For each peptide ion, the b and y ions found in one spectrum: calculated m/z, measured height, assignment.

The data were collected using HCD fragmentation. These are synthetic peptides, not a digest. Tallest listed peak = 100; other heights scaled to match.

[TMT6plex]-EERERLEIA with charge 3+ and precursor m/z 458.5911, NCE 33
203.139		10.0 = y2
322.682		12.0 = b3^2
359.213		60.0 = b1
387.203		6.0 = b4^2
443.759		24.0 = y7^2
465.254		6.0 = b5^2
488.255		12.0 = b2
508.280		100.0 = y8^2
586.317		16.0 = b7^2
601.367		4.0 = y5
642.859		2.0 = b8^2
730.409		8.0 = y6

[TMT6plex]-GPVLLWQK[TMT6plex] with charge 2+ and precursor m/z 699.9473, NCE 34
287.192		48.0 = b1
376.276		51.0 = y1
384.244		8.0 = b2
483.313		63.0 = b3
504.334		52.0 = y2
556.855		2.0 = y7^2
596.397		100.0 = b4
690.414		75.0 = y3
709.481		76.0 = b5
803.498		43.0 = y4
895.560		22.0 = b6
916.582		25.0 = y5
1015.650		4.0 = y6
1023.619		15.0 = b7
1112.703		18.0 = y7

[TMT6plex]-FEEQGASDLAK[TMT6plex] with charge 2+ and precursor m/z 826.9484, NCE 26
376.276		42.0 = y1
377.239		24.0 = b1
447.313		21.0 = y2
506.281		35.0 = b2
560.397		100.0 = y3
635.324		37.0 = b3
675.424		11.0 = y4
762.456		20.0 = y5
763.382		29.0 = b4
820.404		11.0 = b5
890.514		34.0 = y7
891.441		19.0 = b6
978.473		9.0 = b7
1018.573		24.0 = y8
1093.500		87.0 = b8
1147.616		22.0 = y9
1206.584		14.0 = b9
1276.658		20.0 = y10
1277.621		27.0 = b10

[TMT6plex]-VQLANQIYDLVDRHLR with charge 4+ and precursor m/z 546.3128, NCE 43
175.119		26.0 = y1
288.203		5.0 = y2
291.185		30.0 = y4^2
329.239		27.0 = b1
348.699		2.0 = y5^2
398.233		3.0 = y6^2
425.262		12.0 = y3
454.775		43.0 = y7^2
457.297		100.0 = b2
512.288		13.0 = y8^2
570.381		55.0 = b3
581.363		5.0 = y4
593.820		37.0 = y9^2
641.418		20.0 = b4
650.362		12.0 = y10^2
714.391		2.0 = y11^2
755.461		6.0 = b5
771.413		4.0 = y12^2
883.520		3.0 = b6

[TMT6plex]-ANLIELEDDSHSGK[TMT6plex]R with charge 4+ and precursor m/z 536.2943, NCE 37
175.119		4.0 = y1
301.207		3.0 = b1
338.719		3.0 = y4^2
377.530		1.0 = y8^3
407.248		5.0 = y5^2
415.250		48.0 = b2
450.764		40.0 = y6^2
458.239		1.0 = y10^3
508.278		27.0 = y7^2
528.334		100.0 = b3
565.791		37.0 = y8^2
589.398		1.0 = y3
630.312		52.0 = y9^2
641.418		21.0 = b4
676.430		2.0 = y4
686.855		42.0 = y10^2
733.870		3.0 = b11^2
751.376		54.0 = y11^2
770.461		25.0 = b5
807.918		2.0 = y12^2
883.545		1.0 = b6

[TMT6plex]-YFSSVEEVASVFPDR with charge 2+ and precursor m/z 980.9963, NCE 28
175.119		100.0 = y1
387.199		43.0 = y3
393.234		96.0 = b1
534.267		41.0 = y4
540.302		43.0 = b2
627.334		34.0 = b3
714.366		26.0 = b4
720.367		26.0 = y6
791.405		24.0 = y7
813.434		33.0 = b5
890.473		25.0 = y8
942.477		39.0 = b6
1019.516		24.0 = y9
1071.520		45.0 = b7
1148.558		28.0 = y10
1170.588		34.0 = b8
1241.625		19.0 = b9
1247.627		16.0 = y11
1328.657		16.0 = b10
1334.659		27.0 = y12
1421.691		37.0 = y13
1427.726		14.0 = b11
1568.759		52.0 = y14
1574.794		22.0 = b12
1786.874		14.0 = b14

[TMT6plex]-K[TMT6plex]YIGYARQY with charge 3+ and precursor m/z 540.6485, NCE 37
182.081		18.0 = y1
294.218		30.0 = b1^2
310.140		7.0 = y2
375.749		44.0 = b2^2
432.291		30.0 = b3^2
460.802		68.0 = b4^2
466.241		6.0 = y3
537.278		12.0 = y4
542.334		100.0 = b5^2
577.852		72.0 = b6^2
587.428		5.0 = b1
655.903		17.0 = b7^2
700.341		8.0 = y5
750.491		4.0 = b2
757.363		62.0 = y6
870.447		29.0 = y7
920.597		5.0 = b4
1033.510		31.0 = y8
1083.660		2.0 = b5
1154.697		2.0 = b6

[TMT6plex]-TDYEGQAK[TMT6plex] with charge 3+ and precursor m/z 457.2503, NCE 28
224.160		2.0 = y2^2
288.189		4.0 = y3^2
316.700		2.0 = y4^2
376.276		39.0 = y1
447.313		100.0 = y2
575.371		19.0 = y3
609.308		21.0 = b3
632.393		29.0 = y4
738.351		12.0 = b4
761.435		3.0 = y5
795.372		8.0 = b5

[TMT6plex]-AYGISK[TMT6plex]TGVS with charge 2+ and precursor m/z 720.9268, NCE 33
301.207		31.0 = b1
464.271		30.0 = b2
521.292		8.0 = b3
539.837		23.0 = b6^2
590.361		29.0 = b7^2
618.871		40.0 = b8^2
634.376		18.0 = b4
668.405		100.0 = b9^2
807.477		25.0 = y6
977.583		22.0 = y8
1140.646		23.0 = y9

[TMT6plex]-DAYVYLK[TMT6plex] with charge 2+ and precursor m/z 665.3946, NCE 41
345.197		58.0 = b1
376.276		48.0 = y1
416.234		55.0 = b2
489.360		32.0 = y2
579.298		100.0 = b3
652.423		45.0 = y3
678.366		66.0 = b4
751.492		18.0 = y4
841.429		36.0 = b5
914.555		8.0 = y5
954.513		9.0 = b6
985.592		10.0 = y6